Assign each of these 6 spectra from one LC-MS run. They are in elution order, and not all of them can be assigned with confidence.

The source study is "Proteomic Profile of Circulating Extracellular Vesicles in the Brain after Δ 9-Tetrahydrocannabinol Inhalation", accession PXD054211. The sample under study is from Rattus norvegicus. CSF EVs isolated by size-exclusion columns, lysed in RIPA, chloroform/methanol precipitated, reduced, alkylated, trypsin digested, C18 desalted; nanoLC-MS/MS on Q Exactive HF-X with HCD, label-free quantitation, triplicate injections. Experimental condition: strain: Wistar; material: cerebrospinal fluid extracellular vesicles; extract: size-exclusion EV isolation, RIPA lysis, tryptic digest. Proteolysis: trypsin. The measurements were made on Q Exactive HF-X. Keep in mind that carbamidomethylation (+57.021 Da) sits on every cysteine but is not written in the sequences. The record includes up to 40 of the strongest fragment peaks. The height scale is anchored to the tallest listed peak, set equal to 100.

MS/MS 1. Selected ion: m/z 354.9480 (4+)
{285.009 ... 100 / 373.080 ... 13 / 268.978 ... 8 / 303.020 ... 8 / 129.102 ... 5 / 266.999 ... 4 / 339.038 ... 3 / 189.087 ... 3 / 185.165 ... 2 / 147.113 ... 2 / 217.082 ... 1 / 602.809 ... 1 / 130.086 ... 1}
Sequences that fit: {"VLSEEDKNNIKK": "60%"}
Labelled peaks:
{285.009 ... 100 = ? / 373.080 ... 13 = ? / 268.978 ... 8 = ? / 303.020 ... 8 = ? / 129.102 ... 5 = y1-H2O / 266.999 ... 4 = ? / 339.038 ... 3 = ? / 189.087 ... 3 = ? / 185.165 ... 2 = a2 / 147.113 ... 2 = y1 / 217.082 ... 1 = ? / 602.809 ... 1 = y10 2+ / 130.086 ... 1 = y1-NH3}

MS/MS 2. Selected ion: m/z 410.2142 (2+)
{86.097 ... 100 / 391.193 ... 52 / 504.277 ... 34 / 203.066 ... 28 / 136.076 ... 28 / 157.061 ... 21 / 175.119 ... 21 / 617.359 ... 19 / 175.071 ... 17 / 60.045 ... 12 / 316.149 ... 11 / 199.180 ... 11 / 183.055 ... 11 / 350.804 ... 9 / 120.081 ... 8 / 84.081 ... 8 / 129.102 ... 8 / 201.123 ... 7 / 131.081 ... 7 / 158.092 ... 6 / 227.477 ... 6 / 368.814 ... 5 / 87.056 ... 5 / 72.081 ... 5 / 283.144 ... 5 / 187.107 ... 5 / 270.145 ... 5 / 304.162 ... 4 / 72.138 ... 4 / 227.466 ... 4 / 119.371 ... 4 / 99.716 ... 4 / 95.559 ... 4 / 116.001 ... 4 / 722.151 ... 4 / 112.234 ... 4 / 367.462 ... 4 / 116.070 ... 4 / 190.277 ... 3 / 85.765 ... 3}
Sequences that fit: {"SDLISER": "95%"}
Mods: none | Elemental formula: C33H58N10O14 | Calculated monoisotopic mass: 818.4134 Da | Intensity explained: 62% | Protein match: Polyunsaturated fatty acid lipoxygenase ALOX15 (Alox15, Q02759) | Protein positions: 406-412
Labelled peaks:
{86.097 ... 100 = L/I immonium / 391.193 ... 52 = y3 / 504.277 ... 34 = y4 / 203.066 ... 28 = b2 / 136.076 ... 28 = ? / 157.061 ... 21 = ? / 175.119 ... 21 = y1 / 617.359 ... 19 = y5 / 175.071 ... 17 = a2 / 60.045 ... 12 = a1 / 316.149 ... 11 = b3 / 199.180 ... 11 = ? / 183.055 ... 11 = ? / 350.804 ... 9 = ? / 120.081 ... 8 = ? / 84.081 ... 8 = ? / 129.102 ... 8 = ? / 201.123 ... 7 = int(IS) / 131.081 ... 7 = ? / 158.092 ... 6 = y1-NH3 / 227.477 ... 6 = ? / 368.814 ... 5 = ? / 87.056 ... 5 = ? / 72.081 ... 5 = ? / 283.144 ... 5 = ? / 187.107 ... 5 = ? / 270.145 ... 5 = ? / 304.162 ... 4 = y2 / 72.138 ... 4 = ? / 227.466 ... 4 = ? / 119.371 ... 4 = ? / 99.716 ... 4 = ? / 95.559 ... 4 = ? / 116.001 ... 4 = ? / 722.151 ... 4 = ? / 112.234 ... 4 = ? / 367.462 ... 4 = ? / 116.070 ... 4 = ? / 190.277 ... 3 = ? / 85.765 ... 3 = ?}

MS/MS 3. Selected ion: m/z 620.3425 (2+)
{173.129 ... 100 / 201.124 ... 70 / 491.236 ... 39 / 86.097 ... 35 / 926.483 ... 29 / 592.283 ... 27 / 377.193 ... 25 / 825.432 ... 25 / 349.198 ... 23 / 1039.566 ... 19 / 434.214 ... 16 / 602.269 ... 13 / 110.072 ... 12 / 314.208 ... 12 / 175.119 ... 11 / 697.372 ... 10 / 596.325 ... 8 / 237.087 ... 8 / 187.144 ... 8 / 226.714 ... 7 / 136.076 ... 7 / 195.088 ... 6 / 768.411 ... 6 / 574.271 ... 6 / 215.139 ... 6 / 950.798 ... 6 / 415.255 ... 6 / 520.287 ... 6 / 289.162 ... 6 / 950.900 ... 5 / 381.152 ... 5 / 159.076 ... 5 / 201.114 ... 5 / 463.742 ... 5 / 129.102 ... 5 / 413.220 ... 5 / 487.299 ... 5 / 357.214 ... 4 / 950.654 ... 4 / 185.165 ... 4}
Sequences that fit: {"TVLTGATGHLNR": "99%"}
Mods: none | Elemental formula: C52H90N18O17 | Calculated monoisotopic mass: 1238.6731 Da | Intensity explained: 65% | Protein match: Complement C3 (C3, P01026) | Protein positions: 75-86
Labelled peaks:
{173.129 ... 100 = a2 / 201.124 ... 70 = b2 / 491.236 ... 39 = ? / 86.097 ... 35 = L/I immonium / 926.483 ... 29 = y9 / 592.283 ... 27 = ? / 377.193 ... 25 = ? / 825.432 ... 25 = y8 / 349.198 ... 23 = ? / 1039.566 ... 19 = y10 / 434.214 ... 16 = ? / 602.269 ... 13 = ? / 110.072 ... 12 = H immonium / 314.208 ... 12 = b3 / 175.119 ... 11 = y1 / 697.372 ... 10 = y6 / 596.325 ... 8 = y5 / 237.087 ... 8 = ? / 187.144 ... 8 = int(LT-CO) / 226.714 ... 7 = ? / 136.076 ... 7 = ? / 195.088 ... 6 = int(GH) / 768.411 ... 6 = y7 / 574.271 ... 6 = ? / 215.139 ... 6 = int(LT) / 950.798 ... 6 = ? / 415.255 ... 6 = b4 / 520.287 ... 6 = y10 2+ / 289.162 ... 6 = y2 / 950.900 ... 5 = ? / 381.152 ... 5 = ? / 159.076 ... 5 = int(TG) / 201.114 ... 5 = ? / 463.742 ... 5 = y9 2+ / 129.102 ... 5 = ? / 413.220 ... 5 = y8 2+ / 487.299 ... 5 = ? / 357.214 ... 4 = ? / 950.654 ... 4 = ? / 185.165 ... 4 = ?}

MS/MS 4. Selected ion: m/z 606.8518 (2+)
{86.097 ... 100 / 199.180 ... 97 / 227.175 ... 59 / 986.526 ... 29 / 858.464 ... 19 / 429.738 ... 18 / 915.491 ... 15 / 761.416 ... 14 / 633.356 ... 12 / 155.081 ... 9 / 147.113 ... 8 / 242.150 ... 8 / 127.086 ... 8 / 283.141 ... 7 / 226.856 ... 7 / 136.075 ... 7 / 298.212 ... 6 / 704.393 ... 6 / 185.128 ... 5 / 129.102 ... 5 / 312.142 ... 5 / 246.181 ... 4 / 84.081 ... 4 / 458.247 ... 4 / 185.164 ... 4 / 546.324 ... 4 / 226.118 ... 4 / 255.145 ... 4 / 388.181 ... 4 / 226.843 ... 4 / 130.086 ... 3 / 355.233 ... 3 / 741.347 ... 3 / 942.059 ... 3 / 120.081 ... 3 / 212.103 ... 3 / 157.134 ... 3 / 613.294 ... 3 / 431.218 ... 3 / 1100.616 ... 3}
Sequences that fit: {"ILAGPGASSNVVK": "99%"}
Mods: none | Elemental formula: C53H93N15O17 | Calculated monoisotopic mass: 1211.6874 Da | Intensity explained: 91% | Protein match: von Willebrand factor (Vwf, F1M957) | Protein positions: 1838-1850
Labelled peaks:
{86.097 ... 100 = L/I immonium / 199.180 ... 97 = a2 / 227.175 ... 59 = b2 / 986.526 ... 29 = y11 / 858.464 ... 19 = y9 / 429.738 ... 18 = y9 2+ / 915.491 ... 15 = y10 / 761.416 ... 14 = y8 / 633.356 ... 12 = y6 / 155.081 ... 9 = int(GP) / 147.113 ... 8 = y1 / 242.150 ... 8 = int(LAG) / 127.086 ... 8 = int(GP-CO) / 283.141 ... 7 = int(AGPG) / 226.856 ... 7 = ? / 136.075 ... 7 = ? / 298.212 ... 6 = b3 / 704.393 ... 6 = y7 / 185.128 ... 5 = int(LA) / 129.102 ... 5 = y1-H2O / 312.142 ... 5 = ? / 246.181 ... 4 = y2 / 84.081 ... 4 = K-NH3 immonium / 458.247 ... 4 = y10 2+ / 185.164 ... 4 = ? / 546.324 ... 4 = y5 / 226.118 ... 4 = int(AGP) / 255.145 ... 4 = ? / 388.181 ... 4 = int(SSNV) / 226.843 ... 4 = ? / 130.086 ... 3 = y1-NH3 / 355.233 ... 3 = b4 / 741.347 ... 3 = ? / 942.059 ... 3 = ? / 120.081 ... 3 = ? / 212.103 ... 3 = int(GPG) / 157.134 ... 3 = int(LA-CO) / 613.294 ... 3 = ? / 431.218 ... 3 = ? / 1100.616 ... 3 = ?}

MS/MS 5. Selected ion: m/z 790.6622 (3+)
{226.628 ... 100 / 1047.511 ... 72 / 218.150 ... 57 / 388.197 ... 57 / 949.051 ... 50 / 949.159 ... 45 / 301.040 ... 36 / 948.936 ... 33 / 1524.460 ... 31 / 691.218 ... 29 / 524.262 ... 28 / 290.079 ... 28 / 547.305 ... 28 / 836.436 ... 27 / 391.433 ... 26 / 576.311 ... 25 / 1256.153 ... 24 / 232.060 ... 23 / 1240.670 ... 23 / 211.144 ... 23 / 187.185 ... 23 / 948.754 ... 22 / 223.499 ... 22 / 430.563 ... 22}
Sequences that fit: {"IPGTCCDTCEEPDCKDITAK": "60%"}
Labelled peaks:
{226.628 ... 100 = ? / 1047.511 ... 72 = y9 / 218.150 ... 57 = y2 / 388.197 ... 57 = ? / 949.051 ... 50 = ? / 949.159 ... 45 = ? / 301.040 ... 36 = ? / 948.936 ... 33 = ? / 1524.460 ... 31 = ? / 691.218 ... 29 = int(PGTCCD) / 524.262 ... 28 = y9 2+ / 290.079 ... 28 = ? / 547.305 ... 28 = y5 / 836.436 ... 27 = ? / 391.433 ... 26 = ? / 576.311 ... 25 = ? / 1256.153 ... 24 = ? / 232.060 ... 23 = ? / 1240.670 ... 23 = ? / 211.144 ... 23 = b2 / 187.185 ... 23 = ? / 948.754 ... 22 = ? / 223.499 ... 22 = ? / 430.563 ... 22 = ?}

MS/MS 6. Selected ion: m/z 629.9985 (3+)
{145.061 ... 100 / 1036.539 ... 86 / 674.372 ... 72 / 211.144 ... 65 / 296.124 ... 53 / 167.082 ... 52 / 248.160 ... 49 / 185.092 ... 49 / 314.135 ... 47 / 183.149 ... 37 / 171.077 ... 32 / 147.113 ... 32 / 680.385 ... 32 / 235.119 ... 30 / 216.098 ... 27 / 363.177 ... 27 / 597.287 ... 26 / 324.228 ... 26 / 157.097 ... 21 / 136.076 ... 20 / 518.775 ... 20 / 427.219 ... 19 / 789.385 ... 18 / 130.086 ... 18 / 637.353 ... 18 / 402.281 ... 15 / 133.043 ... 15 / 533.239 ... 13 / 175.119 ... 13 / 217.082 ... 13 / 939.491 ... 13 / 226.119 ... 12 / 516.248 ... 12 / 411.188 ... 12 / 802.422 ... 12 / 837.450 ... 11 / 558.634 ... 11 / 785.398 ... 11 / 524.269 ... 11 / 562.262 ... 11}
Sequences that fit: {"SGAPSEPLLPHQPSLETK": "99%"}
Mods: none | Elemental formula: C83H134N22O28 | Calculated monoisotopic mass: 1886.9738 Da | Intensity explained: 82%
Labelled peaks:
{145.061 ... 100 = b2 / 1036.539 ... 86 = y9 / 674.372 ... 72 = y6 / 211.144 ... 65 = int(PL) / 296.124 ... 53 = int(PSE-H2O) / 167.082 ... 52 = int(PS-H2O) / 248.160 ... 49 = y2 / 185.092 ... 49 = int(PS) / 314.135 ... 47 = int(PSE) / 183.149 ... 37 = int(PL-CO) / 171.077 ... 32 = ? / 147.113 ... 32 = y1 / 680.385 ... 32 = y12 2+ / 235.119 ... 30 = int(PH) / 216.098 ... 27 = b3 / 363.177 ... 27 = int(PHQ) / 597.287 ... 26 = ? / 324.228 ... 26 = int(PLL) / 157.097 ... 21 = int(PS-CO) / 136.076 ... 20 = ? / 518.775 ... 20 = y9 2+ / 427.219 ... 19 = int(SEPL) / 789.385 ... 18 = ? / 130.086 ... 18 = y1-NH3 / 637.353 ... 18 = int(PSEPLL) / 402.281 ... 15 = ? / 133.043 ... 15 = ? / 533.239 ... 13 = ? / 175.119 ... 13 = ? / 217.082 ... 13 = int(SE) / 939.491 ... 13 = y8 / 226.119 ... 12 = int(QP) / 516.248 ... 12 = ? / 411.188 ... 12 = int(PSEP) / 802.422 ... 12 = ? / 837.450 ... 11 = ? / 558.634 ... 11 = ? / 785.398 ... 11 = y7-NH3 / 524.269 ... 11 = int(PSEPL) / 562.262 ... 11 = ?}